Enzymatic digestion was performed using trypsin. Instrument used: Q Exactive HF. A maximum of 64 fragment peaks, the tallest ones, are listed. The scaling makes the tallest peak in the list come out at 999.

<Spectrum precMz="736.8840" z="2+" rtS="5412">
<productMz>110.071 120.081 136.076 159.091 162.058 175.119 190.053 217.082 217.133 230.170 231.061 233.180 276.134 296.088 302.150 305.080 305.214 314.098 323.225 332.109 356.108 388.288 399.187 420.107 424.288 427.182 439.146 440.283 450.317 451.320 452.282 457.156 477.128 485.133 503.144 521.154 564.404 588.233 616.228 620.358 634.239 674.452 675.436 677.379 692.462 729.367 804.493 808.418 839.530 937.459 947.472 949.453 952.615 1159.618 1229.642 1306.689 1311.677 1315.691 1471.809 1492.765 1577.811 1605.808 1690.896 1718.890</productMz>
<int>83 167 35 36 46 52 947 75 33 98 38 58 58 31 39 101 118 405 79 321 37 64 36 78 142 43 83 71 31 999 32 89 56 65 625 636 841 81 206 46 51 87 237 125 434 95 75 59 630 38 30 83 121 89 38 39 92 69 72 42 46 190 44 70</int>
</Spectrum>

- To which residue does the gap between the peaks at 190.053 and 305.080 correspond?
  Gap 115.027: aspartate (D), residue mass 115.027.

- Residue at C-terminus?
  Lysine (K)

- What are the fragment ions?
  y1 +K(tmtpro): 451.320
y2 +L: 564.404
y3 +Q: 692.462
y4 +F: 839.530
y5 +L: 952.615
b1 +(ac)-M(ox): 190.053
b2 +D: 305.080
b3 +D: 420.107
b4 +T: 521.154
b5 +L: 634.239
y3-H2O: 674.452
y3-NH3: 675.436
b3-CH4SO: 356.108
b4-CH4SO: 457.156
b4-H2O: 503.144
b5-H2O: 616.228
a1: 162.058
internal DT: 217.082
internal DD: 231.061
internal FQ: 276.134
internal DDT-H2O: 314.098
internal DDT: 332.109
imm(F): 120.081
cleaved tag: 305.214

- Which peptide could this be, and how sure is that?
  (ac)-M(ox)DDTLFQLK(tmtpro) (0.99)

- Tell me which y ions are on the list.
  y1, y2, y3, y4 and y5.

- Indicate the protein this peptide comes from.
  Procollagen (Type III) N-endopeptidase (Predicted), isoform CRA_b (Pcoln3_predicted, A6IZW3), residues 1 to 9.

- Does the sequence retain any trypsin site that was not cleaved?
  Missed cleavages: none.

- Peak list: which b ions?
  b1, b2, b3, b4 and b5.